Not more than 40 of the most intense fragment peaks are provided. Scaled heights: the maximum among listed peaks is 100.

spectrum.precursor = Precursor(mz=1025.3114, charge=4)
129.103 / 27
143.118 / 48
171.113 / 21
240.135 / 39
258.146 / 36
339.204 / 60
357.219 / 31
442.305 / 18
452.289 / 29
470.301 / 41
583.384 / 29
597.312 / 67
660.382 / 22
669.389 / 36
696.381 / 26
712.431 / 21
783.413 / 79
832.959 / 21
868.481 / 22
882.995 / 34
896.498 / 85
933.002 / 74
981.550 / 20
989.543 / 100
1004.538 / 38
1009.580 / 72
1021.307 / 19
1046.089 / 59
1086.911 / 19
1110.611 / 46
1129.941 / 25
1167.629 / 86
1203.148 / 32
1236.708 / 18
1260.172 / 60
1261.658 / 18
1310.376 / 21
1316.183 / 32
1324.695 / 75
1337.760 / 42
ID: GISVLIEKPIADTIENANEIIAEAEKNNVILSVGHVER
Confidence in the match: high
Competing matches: n/a
Mods: none; Elemental formula: C179H301N49O60; Mass error: +3.8 ppm; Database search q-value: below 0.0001; Species: Methanococcus maripaludis
Fragment matches:
129.103 / 27 (?)
143.118 / 48 (a2+)
171.113 / 21 (b2+)
240.135 / 39 (b3-H2O+)
258.146 / 36 (b3+)
339.204 / 60 (b4-H2O+)
357.219 / 31 (b4+)
442.305 / 18 (a5+)
452.289 / 29 (b5-H2O+)
470.301 / 41 (b5+)
583.384 / 29 (b6+)
597.312 / 67 (y5+)
660.382 / 22 (b13-H2O++)
669.389 / 36 (b13++)
696.381 / 26 (y6+)
712.431 / 21 (b7+)
783.413 / 79 (y7+)
832.959 / 21 (y15++)
868.481 / 22 (?)
882.995 / 34 (b17++)
896.498 / 85 (y8+)
933.002 / 74 (y17++)
981.550 / 20 (?)
989.543 / 100 (y18++)
1004.538 / 38 (b19++)
1009.580 / 72 (y9+)
1021.307 / 19 (?)
1046.089 / 59 (y19++)
1086.911 / 19 (y30+++)
1110.611 / 46 (y20++)
1129.941 / 25 (?)
1167.629 / 86 (y21++)
1203.148 / 32 (y22++)
1236.708 / 18 (?)
1260.172 / 60 (y23++)
1261.658 / 18 (?)
1310.376 / 21 (?)
1316.183 / 32 (y24-NH3++)
1324.695 / 75 (y24++)
1337.760 / 42 (b13+)

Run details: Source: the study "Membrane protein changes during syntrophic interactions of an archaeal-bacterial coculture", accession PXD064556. Species listed for the study: Nitratidesulfovibrio vulgaris str. Hildenborough and Methanococcus maripaludis S2. Proteolytic enzyme: trypsin. Fragment spectra were generated by HCD and measured on Orbitrap Exploris 480.